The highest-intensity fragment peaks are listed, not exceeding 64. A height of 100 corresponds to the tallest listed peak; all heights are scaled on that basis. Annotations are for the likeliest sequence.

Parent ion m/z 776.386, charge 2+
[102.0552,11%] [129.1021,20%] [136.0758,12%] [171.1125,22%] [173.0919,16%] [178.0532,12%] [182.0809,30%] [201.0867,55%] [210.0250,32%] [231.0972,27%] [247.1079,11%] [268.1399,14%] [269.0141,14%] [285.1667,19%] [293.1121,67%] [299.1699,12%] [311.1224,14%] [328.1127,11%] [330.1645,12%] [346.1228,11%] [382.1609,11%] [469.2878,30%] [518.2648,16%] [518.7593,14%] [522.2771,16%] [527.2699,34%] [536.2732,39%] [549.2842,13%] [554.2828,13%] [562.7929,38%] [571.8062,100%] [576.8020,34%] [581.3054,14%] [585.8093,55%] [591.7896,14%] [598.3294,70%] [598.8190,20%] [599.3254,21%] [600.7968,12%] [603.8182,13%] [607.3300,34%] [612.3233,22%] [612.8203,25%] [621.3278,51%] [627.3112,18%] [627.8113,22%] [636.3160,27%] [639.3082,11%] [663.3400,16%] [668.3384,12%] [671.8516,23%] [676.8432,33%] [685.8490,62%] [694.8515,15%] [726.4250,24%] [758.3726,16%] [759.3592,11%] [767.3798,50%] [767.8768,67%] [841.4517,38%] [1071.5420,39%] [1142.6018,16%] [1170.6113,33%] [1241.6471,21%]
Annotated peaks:
y1 +Y: 182.0809
y2 +E: 311.1224
y3 +A: 382.1609
b2 +QR: 285.1667
b4 +AL: 469.2878
b5 +E: 598.3294
b6 +K: 726.4250
b7 +D: 841.4517
b9 +TE: 1071.5420
b9 2+: 536.2732
b10 +V: 1170.6113
b10 2+: 585.8093
b11 +A: 1241.6471
b11 2+: 621.3278
b12 2+ +E: 685.8490
y2-H2O: 293.1121
b2-NH3: 268.1399
b5-NH3: 581.3054
b9-H2O 2+: 527.2699
b10-H2O 2+: 576.8020
b11-H2O 2+: 612.3233
b11-NH3 2+: 612.8203
b12-H2O 2+: 676.8432
precursor-H2O 2+: 767.3798
precursor-NH3 2+: 767.8768
internal VA: 171.1125
internal AE-CO: 173.0919
internal AE: 201.0867
internal TE: 231.0972
internal DTE-H2O: 328.1127
internal TEV: 330.1645
internal DTE: 346.1228
immonium E: 102.0552
immonium Y: 136.0758
Sequence: QRALEKDTEVAEY 99%
PTMs: none; Calculated monoisotopic mass: 1550.7577 Da; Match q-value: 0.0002; Source protein: Superkiller complex protein 3 (SKIC3, Q6PGP7); Location: 444-456; Neutral mass: 1550.757 Da; Order not fixed by the main ion series: Q1-R2, A3-L4, T8-E9

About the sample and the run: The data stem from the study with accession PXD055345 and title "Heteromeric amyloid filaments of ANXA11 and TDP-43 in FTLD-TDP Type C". This one is from Homo sapiens. The digest was prepared with chymotrypsin. Precursors were fragmented using HCD; instrument: Q Exactive Plus.